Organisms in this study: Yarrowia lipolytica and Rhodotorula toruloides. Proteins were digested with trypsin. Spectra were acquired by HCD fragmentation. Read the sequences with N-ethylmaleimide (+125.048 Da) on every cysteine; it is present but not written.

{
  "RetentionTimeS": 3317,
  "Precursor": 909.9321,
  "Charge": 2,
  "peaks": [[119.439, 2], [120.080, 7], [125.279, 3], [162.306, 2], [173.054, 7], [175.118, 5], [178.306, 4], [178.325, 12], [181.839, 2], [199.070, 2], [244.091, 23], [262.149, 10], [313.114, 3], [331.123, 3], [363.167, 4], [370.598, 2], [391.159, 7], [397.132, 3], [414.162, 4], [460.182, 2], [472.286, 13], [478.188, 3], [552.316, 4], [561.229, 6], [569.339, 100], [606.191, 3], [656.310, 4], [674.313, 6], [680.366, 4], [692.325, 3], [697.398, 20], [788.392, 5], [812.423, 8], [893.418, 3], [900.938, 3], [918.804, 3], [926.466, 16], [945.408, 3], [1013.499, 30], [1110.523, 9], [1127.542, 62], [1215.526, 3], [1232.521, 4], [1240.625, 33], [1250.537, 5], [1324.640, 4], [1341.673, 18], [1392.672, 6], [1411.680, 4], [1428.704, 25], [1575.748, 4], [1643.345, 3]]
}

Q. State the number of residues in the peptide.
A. Its length is 17 residues.

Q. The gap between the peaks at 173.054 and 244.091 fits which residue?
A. The gap comes to 71.037. The residue that fits is alanine (A), residue mass 71.037.

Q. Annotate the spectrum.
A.
m/z 175.118: y1 +R
m/z 262.149: y2 +S
m/z 472.286: y4 +PL
m/z 569.339: y5 +P
m/z 697.398: y6 +Q
m/z 812.423: y7 +D
m/z 926.466: y8 +N
m/z 1013.499: y9 +S
m/z 1127.542: y10 +N
m/z 1240.625: y11 +L
m/z 1341.673: y12 +T
m/z 1428.704: y13 +S
m/z 788.392: y14 2+ +F
m/z 173.054: b2 +DG
m/z 244.091: b3 +A
m/z 391.159: b4 +F
m/z 478.188: b5 +S
m/z 692.325: b7 +TL
m/z 1250.537: b12
m/z 552.316: y5-NH3
m/z 680.366: y6-NH3
m/z 1110.523: y10-NH3
m/z 1324.640: y12-NH3
m/z 1411.680: y13-NH3
m/z 460.182: b5-H2O
m/z 561.229: b6-H2O
m/z 674.313: b7-H2O
m/z 1232.521: b12-H2O
m/z 363.167: a4
m/z 120.080: F immonium

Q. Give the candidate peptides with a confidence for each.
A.
#1 DGAFSTLNSNDQPPLSR (confidence 99%)